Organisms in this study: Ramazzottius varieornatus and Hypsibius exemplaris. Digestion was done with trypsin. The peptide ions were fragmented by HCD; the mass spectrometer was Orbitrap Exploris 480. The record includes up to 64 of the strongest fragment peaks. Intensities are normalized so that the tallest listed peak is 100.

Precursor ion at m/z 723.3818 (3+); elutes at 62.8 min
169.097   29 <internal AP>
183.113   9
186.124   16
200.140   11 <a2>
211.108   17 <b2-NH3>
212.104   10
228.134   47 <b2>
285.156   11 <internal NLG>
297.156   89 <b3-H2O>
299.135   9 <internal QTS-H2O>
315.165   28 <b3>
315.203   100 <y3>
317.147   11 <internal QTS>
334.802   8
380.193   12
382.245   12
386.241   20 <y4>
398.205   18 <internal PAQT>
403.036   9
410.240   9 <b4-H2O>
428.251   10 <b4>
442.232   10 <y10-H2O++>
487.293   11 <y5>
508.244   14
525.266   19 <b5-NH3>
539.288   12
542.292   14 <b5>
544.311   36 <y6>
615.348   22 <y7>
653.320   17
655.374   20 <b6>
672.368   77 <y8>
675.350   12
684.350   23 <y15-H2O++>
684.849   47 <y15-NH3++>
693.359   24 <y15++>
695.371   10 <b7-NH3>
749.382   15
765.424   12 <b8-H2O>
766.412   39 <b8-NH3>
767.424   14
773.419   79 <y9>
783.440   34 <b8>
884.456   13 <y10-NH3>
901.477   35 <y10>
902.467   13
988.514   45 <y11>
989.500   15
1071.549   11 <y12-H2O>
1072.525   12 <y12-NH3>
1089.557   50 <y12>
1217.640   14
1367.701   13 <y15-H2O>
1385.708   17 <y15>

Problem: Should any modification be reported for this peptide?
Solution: Negative.

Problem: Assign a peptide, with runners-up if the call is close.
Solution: LNSLNLGAPAQTSQTGAGTAPAK
Match confidence: almost certain
Next best: none close

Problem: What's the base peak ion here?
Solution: mz=315.203; ion=y3; description=the last 3 residues (PAK), charge 1+

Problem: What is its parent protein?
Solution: Elongation factor 1-delta (BV898_11892, A0A1W0WFA5, Hypsibius exemplaris), residues 280 to 302.